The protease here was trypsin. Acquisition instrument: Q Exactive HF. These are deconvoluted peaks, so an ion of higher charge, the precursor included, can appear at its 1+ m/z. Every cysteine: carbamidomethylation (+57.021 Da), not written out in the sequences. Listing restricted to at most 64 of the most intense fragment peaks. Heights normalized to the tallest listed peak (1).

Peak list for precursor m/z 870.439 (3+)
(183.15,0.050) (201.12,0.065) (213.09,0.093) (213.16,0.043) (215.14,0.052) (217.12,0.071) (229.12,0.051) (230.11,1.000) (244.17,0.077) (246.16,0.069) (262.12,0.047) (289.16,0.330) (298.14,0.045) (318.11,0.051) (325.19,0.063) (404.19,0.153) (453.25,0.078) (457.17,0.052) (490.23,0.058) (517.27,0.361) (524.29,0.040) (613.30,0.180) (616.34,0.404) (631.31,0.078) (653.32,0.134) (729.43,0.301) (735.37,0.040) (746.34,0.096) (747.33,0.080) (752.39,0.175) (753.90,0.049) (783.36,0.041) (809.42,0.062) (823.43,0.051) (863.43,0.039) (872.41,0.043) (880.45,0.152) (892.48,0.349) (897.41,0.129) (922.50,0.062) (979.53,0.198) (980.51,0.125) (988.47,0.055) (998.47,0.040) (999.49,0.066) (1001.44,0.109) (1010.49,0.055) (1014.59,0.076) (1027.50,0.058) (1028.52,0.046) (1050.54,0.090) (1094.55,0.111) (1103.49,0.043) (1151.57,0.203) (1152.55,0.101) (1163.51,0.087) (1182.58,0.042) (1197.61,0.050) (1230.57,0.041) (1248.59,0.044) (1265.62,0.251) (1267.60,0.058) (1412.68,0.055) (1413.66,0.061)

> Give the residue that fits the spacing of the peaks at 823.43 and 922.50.
Difference 99.07, in line with valine (V) (residue mass 99.07).

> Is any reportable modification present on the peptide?
The answer is no.

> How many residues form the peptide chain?
A total of 24 residues.

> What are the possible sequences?
AVPLNQAEVGAFFNGDSYLVLDNR
Estimated probability: 95%

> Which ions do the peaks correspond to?
y5 (616.34) | y4 (517.27) | y7 (892.48) | y2 (289.16) | y6 (729.43) | y11 (1265.62) | y10 (1151.57) | b10 (979.53) | y3 (404.19) | int. PLNQAE (653.32) | y9 (1094.55) | b11 (1050.54) | int. PLNQ (453.25) | int. EV-28 (201.12) | int. PLN (325.19) | b9 (922.50) | y12 (1412.68) | int. EV (229.12) | b8 (823.43) | b12 (1197.61) | int. FN (262.12) | y11-17 (1248.59) | int. LV (213.16) | int. PLNQA (524.29)

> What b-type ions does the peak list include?
b8, b9, b10, b11 and b12.

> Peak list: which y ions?
y2, y3, y4, y5, y6, y7, y9, y10, y11 and y12.